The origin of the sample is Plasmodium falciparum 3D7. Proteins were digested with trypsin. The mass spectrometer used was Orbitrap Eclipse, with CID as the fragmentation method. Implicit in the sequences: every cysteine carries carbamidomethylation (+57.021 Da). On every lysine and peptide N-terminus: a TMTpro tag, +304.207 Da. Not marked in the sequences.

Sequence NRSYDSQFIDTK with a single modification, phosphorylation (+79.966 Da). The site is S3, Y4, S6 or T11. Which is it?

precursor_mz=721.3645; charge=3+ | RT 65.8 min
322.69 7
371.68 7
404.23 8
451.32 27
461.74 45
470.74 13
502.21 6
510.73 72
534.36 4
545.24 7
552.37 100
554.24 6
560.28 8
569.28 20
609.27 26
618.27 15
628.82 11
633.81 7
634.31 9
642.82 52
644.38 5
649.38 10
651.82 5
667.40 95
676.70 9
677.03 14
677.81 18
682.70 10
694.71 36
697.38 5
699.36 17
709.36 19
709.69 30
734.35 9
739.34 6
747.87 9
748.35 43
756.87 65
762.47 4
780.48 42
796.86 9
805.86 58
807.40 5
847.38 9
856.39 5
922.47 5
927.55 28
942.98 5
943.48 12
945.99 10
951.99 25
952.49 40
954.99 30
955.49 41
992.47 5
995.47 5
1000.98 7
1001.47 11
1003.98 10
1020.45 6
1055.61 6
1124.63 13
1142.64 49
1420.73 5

With the modification at S3, the peptide reads NRS[+79.9663]YDSQFIDTK. The signal assigned to b3(2+) at 371.68 and y9 at 1420.73 is compatible with S3 and not with Y4. Fits S3, not S6: b3(2+) at 371.68, b5(2+) at 510.73 and y7 at 1142.64. Ion(s) b5(2+) at 510.73, y2 at 552.37 and y3 at 667.40: match for S3, no match for T11.

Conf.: 99%
Ions assigned:
mz,ion
322.69,b3-98(2+)
371.68,b3(2+)
404.23,b4-98(2+)
451.32,y1
461.74,b5-98(2+)
502.21,b5-17(2+)
510.73,b5(2+)
534.36,y2-18
545.24,b6-18(2+)
552.37,y2
554.24,b6(2+)
569.28,b7-98(2+)
609.27,b7-18(2+)
618.27,b7(2+)
642.82,b8-98(2+)
644.38,b3-98
649.38,y3-18
667.40,y3
699.36,b9-98(2+)
739.34,b9-18(2+)
748.35,b9(2+)
756.87,b10-98(2+)
762.47,y4-18
780.48,y4
796.86,b10-18(2+)
805.86,b10(2+)
807.40,b11-98(2+)
847.38,b11-18(2+)
856.39,b11(2+)
922.47,b5-98
927.55,y5
1020.45,b5
1055.61,y6
1124.63,y7-18
1142.64,y7
1420.73,y9